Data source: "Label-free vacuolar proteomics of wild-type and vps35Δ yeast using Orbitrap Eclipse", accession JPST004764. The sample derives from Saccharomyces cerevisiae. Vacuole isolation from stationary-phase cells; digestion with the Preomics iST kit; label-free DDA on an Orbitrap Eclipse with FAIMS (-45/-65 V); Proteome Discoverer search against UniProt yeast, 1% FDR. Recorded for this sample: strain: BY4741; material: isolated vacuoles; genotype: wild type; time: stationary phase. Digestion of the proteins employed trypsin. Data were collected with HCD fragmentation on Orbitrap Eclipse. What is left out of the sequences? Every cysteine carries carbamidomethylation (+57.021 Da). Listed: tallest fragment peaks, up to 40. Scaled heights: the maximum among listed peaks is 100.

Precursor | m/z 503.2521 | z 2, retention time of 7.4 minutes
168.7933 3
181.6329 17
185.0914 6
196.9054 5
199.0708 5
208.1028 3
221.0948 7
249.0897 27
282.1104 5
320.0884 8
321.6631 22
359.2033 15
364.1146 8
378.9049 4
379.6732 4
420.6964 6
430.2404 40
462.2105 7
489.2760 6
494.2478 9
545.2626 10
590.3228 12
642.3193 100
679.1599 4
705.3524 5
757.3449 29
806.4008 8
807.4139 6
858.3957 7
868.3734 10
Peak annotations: 489.2760 (y4+), 590.3228 (y5+), 705.3524 (y6+), 806.4008 (y7+), 494.2478 (parent-H2O++)
Possible sequences:
1. QATDTSNIR - 90%
Error: +1.0 ppm; Matched intensity: 10%; Cleavages seen: 4 of 8; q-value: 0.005